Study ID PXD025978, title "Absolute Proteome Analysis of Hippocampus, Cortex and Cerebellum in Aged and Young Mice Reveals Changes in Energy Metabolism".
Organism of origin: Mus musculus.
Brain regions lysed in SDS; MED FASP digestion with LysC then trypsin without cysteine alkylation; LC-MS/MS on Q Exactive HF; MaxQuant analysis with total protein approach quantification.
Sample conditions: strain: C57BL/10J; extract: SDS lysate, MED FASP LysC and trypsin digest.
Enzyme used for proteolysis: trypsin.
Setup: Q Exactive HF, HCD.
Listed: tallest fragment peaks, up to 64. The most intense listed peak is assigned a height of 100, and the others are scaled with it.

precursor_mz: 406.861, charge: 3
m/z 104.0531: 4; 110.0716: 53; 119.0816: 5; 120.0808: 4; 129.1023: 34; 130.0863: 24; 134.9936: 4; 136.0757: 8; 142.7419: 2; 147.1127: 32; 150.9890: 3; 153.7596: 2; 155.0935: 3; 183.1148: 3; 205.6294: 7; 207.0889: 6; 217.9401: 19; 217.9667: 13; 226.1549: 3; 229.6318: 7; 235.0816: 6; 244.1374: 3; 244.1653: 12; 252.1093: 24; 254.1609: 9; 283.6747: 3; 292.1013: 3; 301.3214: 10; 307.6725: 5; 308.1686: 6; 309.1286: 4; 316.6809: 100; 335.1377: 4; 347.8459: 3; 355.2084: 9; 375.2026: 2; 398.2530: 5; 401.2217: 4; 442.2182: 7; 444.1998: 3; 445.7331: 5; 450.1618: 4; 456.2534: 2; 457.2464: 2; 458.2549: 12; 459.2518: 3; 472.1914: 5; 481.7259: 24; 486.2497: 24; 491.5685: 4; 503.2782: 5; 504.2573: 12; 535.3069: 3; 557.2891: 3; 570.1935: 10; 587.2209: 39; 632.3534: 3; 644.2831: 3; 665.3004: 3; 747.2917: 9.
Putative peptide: HNGYDPRTMK (confidence 99%)
Molecular formula: C51H79N17O16S
Source protein: Creatine kinase U-type, mitochondrial (Ckmt1, P30275)
Fragment matches:
m/z 104.0531: 4 immonium M; 110.0716: 53 immonium H; 119.0816: 5 ?; 120.0808: 4 ?; 129.1023: 34 y1-H2O; 130.0863: 24 y1-NH3; 134.9936: 4 ?; 136.0757: 8 immonium Y; 142.7419: 2 ?; 147.1127: 32 y1; 150.9890: 3 ?; 153.7596: 2 ?; 155.0935: 3 ?; 183.1148: 3 ?; 205.6294: 7 ?; 207.0889: 6 ?; 217.9401: 19 ?; 217.9667: 13 ?; 226.1549: 3 ?; 229.6318: 7 ?; 235.0816: 6 b2-NH3; 244.1374: 3 ?; 244.1653: 12 ?; 252.1093: 24 b2; 254.1609: 9 int(PR); 283.6747: 3 ?; 292.1013: 3 b3-NH3; 301.3214: 10 ?; 307.6725: 5 y5-H2O++; 308.1686: 6 y5-NH3++; 309.1286: 4 b3; 316.6809: 100 y5++; 335.1377: 4 int(NGY); 347.8459: 3 ?; 355.2084: 9 int(PRT); 375.2026: 2 ?; 398.2530: 5 ?; 401.2217: 4 ?; 442.2182: 7 ?; 444.1998: 3 a4; 445.7331: 5 ?; 450.1618: 4 int(NGYD); 456.2534: 2 ?; 457.2464: 2 ?; 458.2549: 12 ?; 459.2518: 3 ?; 472.1914: 5 b4; 481.7259: 24 ?; 486.2497: 24 int(PRTM); 491.5685: 4 ?; 503.2782: 5 ?; 504.2573: 12 ?; 535.3069: 3 y4; 557.2891: 3 ?; 570.1935: 10 b5-NH3; 587.2209: 39 b5; 632.3534: 3 y5; 644.2831: 3 ?; 665.3004: 3 ?; 747.2917: 9 ?.